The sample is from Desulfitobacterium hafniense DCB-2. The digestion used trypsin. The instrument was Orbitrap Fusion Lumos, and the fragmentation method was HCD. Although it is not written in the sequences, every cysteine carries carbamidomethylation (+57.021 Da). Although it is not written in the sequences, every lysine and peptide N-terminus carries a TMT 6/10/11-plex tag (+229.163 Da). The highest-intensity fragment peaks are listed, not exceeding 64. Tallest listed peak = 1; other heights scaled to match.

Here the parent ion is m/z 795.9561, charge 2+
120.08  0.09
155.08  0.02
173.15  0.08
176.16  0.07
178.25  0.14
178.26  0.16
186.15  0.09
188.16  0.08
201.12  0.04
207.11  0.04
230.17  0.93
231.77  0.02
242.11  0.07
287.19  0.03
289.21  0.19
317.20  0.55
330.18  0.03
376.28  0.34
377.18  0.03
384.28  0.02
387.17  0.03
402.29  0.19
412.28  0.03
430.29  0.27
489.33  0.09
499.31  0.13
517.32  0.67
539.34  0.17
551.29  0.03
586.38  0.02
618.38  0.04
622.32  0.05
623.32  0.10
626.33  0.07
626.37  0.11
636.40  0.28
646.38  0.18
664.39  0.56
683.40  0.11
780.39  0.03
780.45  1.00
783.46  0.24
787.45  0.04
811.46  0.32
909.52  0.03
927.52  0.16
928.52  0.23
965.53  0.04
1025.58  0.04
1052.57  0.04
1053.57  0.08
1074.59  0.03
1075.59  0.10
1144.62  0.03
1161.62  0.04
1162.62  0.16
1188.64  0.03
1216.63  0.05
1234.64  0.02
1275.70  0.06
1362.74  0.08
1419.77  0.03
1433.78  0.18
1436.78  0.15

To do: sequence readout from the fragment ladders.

The precursor appears at m/z 795.9561 with charge 2+; its neutral mass is 1589.898 Da.

y ladder, starting at 19.018 for water plus a proton, read from the C-terminus:
y1 376.28: +357.26 = K(+229.16)
y2 539.34: +163.06 = Y
y3 626.37: +87.03 = S
y4 683.40: +57.03 = G
y5 780.45: +97.05 = P
y6 927.52: +147.07 = F
y7 1074.59: +147.07 = F
y8 1161.62: +87.03 = S
Spacing between the final y ion and MH+: 429.28 = a gap, perhaps L/I + S, or T + V, after taking off the terminal +229.16

b series (read from the N-terminus; start 1.007, a proton):
b1 317.20: +316.19 = S with the terminal +229.16
b2 430.29: +113.09 = L/I
b3 517.32: +87.03 = S
b4 664.39: +147.07 = F
b5 811.46: +147.07 = F
b7 965.53: +154.07 = a gap, perhaps G + P
b8 1052.57: +87.04 = S
Remainder from the last b ion to MH+ minus water: 520.32 = a gap, perhaps K(+229.16) + Y

This spectrum was matched to SLSFFPGSYK, which has a computed mass of 1589.886 Da. The ladders do not distinguish L from I.

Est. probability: 99%
Peaks accounted for:
120.08	imm(F)
155.08	internal PG
201.12	internal LS
230.17	intact tag
242.11	internal PGS
289.21	a1
317.20	b1
376.28	y1
402.29	a2
412.28	b2-H2O
430.29	b2
489.33	a3
499.31	b3-H2O
517.32	b3
539.34	y2
626.37	y3
636.40	a4
646.38	b4-H2O
664.39	b4
683.40	y4
780.45	y5
783.46	a5
787.45	p-NH3²⁺
811.46	b5
909.52	y6-H2O
927.52	y6
965.53	b7
1052.57	b8
1074.59	y7
1161.62	y8